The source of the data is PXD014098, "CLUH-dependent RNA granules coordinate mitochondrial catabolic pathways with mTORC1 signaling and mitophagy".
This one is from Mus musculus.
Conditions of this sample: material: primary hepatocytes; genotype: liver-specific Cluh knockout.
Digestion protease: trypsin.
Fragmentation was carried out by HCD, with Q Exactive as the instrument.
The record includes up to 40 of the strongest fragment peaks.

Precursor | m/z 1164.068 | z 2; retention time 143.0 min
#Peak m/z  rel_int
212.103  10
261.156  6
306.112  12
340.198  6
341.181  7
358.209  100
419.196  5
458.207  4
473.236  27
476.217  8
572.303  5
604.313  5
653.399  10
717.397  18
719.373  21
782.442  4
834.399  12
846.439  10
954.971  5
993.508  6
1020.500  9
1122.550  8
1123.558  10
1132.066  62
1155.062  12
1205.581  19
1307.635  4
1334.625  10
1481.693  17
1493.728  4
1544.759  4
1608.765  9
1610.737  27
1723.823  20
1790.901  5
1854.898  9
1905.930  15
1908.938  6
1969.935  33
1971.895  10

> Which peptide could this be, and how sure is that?
1. GTM[Oxidation]LGKIEFEGQSVDFVDPNK (firm, 99%)

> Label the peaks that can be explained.
y2 at 261.156, y3 at 358.209, y4 at 473.236, y5 at 572.303, y6 at 719.373, y7 at 834.399, y9 at 1020.500, y11 at 1205.581, y12 at 1334.625, y13 at 1481.693, y14 at 1610.737, y15 at 1723.823, y17 at 1908.938, y17²⁺ at 954.971, b3 at 306.112, b4 at 419.196, b5 at 476.217, b6 at 604.313, b7 at 717.397, b8 at 846.439, b9 at 993.508, b10 at 1122.550, b12 at 1307.635, b14 at 1493.728, b15 at 1608.765, b17 at 1854.898, b18 at 1969.935, y3-H2O at 340.198, y3-NH3 at 341.181, b5-H2O at 458.207, b7-CH4SO at 653.399, b8-CH4SO at 782.442, b15-CH4SO at 1544.759, b17-CH4SO at 1790.901, b18-CH4SO at 1905.930, prec-CH4SO²⁺ at 1132.066, prec-H2O²⁺ at 1155.062, PN internal at 212.103, b10 isotope at 1123.558

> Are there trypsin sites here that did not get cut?
Uncut after K6; total 1.

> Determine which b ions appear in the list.
b3, b4, b5, b6, b7, b8, b9, b10, b12, b14, b15, b17 and b18.